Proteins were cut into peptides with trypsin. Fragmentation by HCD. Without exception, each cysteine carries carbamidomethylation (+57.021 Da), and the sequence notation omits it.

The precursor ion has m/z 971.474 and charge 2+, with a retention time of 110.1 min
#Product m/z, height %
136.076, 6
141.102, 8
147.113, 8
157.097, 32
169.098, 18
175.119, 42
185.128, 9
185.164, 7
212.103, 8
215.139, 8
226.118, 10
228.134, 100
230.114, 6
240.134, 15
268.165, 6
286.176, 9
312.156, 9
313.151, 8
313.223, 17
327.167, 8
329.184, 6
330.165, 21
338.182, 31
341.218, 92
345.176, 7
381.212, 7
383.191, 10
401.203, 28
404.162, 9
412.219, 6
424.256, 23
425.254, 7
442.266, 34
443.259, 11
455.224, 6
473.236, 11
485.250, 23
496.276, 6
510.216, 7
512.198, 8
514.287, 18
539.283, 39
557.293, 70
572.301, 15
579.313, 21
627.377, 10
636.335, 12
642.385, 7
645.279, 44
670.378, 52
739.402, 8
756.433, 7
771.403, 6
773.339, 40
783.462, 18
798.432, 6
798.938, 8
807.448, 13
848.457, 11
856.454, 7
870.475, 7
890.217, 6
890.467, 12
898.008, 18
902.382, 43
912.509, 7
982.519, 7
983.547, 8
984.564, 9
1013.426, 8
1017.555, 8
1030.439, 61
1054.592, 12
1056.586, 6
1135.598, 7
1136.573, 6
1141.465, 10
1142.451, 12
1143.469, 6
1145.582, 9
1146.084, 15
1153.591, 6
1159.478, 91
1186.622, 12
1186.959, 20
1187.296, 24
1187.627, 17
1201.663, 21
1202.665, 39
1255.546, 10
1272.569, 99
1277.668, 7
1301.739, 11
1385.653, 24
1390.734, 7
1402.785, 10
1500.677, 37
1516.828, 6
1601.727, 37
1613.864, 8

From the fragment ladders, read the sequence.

The 2+ precursor at m/z 971.474 corresponds to a neutral mass of 1940.933 Da.

Reading the y ions from the C-terminus, with water plus a proton (19.018) as the start:
y1 175.119: +156.101 = R
y2 338.182: +163.063 = Y
y3 485.250: +147.068 = F
y4 645.279: +160.029 = C(+57.02)
y5 773.339: +128.060 = Q
y6 902.382: +129.043 = E
y7 1030.439: +128.057 = Q
y8 1159.478: +129.039 = E
y9 1272.569: +113.091 = L/I
y10 1385.653: +113.084 = L/I
y11 1500.677: +115.024 = D
y12 1601.727: +101.050 = T
MH+ - last y ion: 340.21 = a gap of unknown composition

b series | from N-terminus | start H+ (1.007):
b 157.097: +156.090 = perhaps R, or G + V (order unknown)
b 228.134: +71.037 = A
b 341.218: +113.084 = L/I
b 442.266: +101.048 = T
b 557.293: +115.027 = D
b 670.378: +113.085 = L/I
b 783.462: +113.084 = L/I
b 912.509: +129.047 = E

Result: [gap 156.090]ALTDLLEQEQCFYR, incomplete where a mass is shown. L = Leu or Ile.

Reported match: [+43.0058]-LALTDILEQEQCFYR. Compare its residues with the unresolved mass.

[+43.0058]-L accounts for the 156.090 gap (calc. 156.090).
The whole peptide comes to 1940.930 Da, against 1940.933 measured.

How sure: 0.99
Explained peaks:
| m/z | ion |
|---|---|
| 175.119 | y1 |
| 338.182 | y2 |
| 485.250 | y3 |
| 645.279 | y4 |
| 773.339 | y5 |
| 902.382 | y6 |
| 1030.439 | y7 |
| 1159.478 | y8 |
| 1272.569 | y9 |
| 1385.653 | y10 |
| 1500.677 | y11 |
| 1601.727 | y12 |
| 157.097 | b1 |
| 228.134 | b2 |
| 341.218 | b3 |
| 442.266 | b4 |
| 557.293 | b5 |
| 670.378 | b6 |
| 783.462 | b7 |
| 912.509 | b8 |
| 1141.465 | y8-H2O |
| 1142.451 | y8-NH3 |
| 1255.546 | y9-NH3 |
| 424.256 | b4-H2O |
| 539.283 | b5-H2O |
| 313.223 | a3 |
| 642.385 | a6 |
| 185.128 | internal AL |
| 215.139 | internal LT |
| 268.165 | internal ALT-H2O |
| 286.176 | internal ALT |
| 312.156 | internal LTD-H2O |
| 330.165 | internal LTD |
| 401.203 | internal ALTD |
| 136.076 | imm(Y) |